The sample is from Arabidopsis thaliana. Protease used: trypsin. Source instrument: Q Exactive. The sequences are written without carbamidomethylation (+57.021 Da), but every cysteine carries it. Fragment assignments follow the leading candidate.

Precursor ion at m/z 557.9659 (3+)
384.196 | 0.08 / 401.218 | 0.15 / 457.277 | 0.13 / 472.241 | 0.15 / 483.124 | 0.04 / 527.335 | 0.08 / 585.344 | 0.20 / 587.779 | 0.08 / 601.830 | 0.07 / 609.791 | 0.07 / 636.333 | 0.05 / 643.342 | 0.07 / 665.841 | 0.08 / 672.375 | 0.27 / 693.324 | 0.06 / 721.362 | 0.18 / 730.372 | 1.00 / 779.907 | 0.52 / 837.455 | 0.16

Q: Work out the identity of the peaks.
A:
401.22: y3
585.34: y5
672.38: y6
665.84: y11(2+)
730.37: y12(2+)
779.91: y13(2+)
837.46: b7
636.33: b11(2+)
384.20: y3-17
721.36: y12-18(2+)

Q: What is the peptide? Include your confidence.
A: LVERPQNYSLAPER
Estimated confidence: almost certain, 99%

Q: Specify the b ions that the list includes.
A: b7 and b11.

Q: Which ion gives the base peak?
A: The ion at m/z 730.372 is y12(2+), corresponding to the last 12 residues (ERPQNYSLAPER), charge 2+.